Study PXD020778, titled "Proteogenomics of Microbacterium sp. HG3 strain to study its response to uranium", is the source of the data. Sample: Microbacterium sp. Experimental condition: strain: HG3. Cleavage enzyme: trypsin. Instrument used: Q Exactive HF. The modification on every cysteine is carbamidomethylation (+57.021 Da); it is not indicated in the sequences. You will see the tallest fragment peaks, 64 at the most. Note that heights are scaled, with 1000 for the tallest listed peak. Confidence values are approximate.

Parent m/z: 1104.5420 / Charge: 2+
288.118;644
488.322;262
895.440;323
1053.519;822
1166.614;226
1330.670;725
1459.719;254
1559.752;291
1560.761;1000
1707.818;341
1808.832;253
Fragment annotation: 488.32 is y4 | 895.44 is y7 +YED | 1053.52 is y9 +SA | 1166.61 is y10 +L | 1559.75 is y13 +TEY | 288.12 is b3 +ADT
Best hit: ADTLTFTEYLSAYEDLVTR
ID confidence: 0.90
PTMs: none; Bond coverage: 6 of 18; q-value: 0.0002; Observed mass: 2207.069 Da; Order not fixed by the main ion series: A1-T3, L4-F6, T7-Y9, S11-A12, Y13-D15, L16-R19